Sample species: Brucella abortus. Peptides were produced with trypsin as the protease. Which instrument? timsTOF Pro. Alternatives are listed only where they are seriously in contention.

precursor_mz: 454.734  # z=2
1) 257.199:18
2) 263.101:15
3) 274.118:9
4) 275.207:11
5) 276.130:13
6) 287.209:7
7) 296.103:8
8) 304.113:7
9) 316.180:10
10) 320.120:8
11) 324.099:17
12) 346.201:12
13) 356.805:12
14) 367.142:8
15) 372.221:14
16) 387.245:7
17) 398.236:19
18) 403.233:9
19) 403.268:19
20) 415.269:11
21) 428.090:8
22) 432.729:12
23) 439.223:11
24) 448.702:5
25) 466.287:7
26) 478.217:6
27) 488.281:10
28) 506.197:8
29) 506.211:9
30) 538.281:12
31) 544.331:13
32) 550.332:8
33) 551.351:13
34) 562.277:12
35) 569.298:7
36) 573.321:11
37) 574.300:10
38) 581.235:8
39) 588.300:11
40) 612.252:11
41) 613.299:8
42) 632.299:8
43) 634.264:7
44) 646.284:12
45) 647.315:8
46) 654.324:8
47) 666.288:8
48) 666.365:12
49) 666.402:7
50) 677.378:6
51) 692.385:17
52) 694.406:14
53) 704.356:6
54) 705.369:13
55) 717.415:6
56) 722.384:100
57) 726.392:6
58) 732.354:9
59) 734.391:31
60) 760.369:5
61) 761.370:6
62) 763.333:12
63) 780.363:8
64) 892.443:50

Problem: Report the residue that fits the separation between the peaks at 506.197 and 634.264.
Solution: The spacing comes out at 128.067. That corresponds to glutamine (Q), residue mass 128.059.

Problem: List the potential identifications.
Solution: WGDFQKK
Certainty: strong

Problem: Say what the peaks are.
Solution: 722.384 = y6, 403.268 = y3, 257.199 = y2-H2O, 705.369 = y6-NH3, 275.207 = y2, 506.197 = b4, 550.332 = y4, 634.264 = b5

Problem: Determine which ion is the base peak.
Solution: m/z: 722.384 | Ion: y6 | Description: the last 6 residues (GDFQKK), charge 1+

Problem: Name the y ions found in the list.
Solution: y2, y3, y4 and y6.

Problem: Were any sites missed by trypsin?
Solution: 1 left uncut: after K6.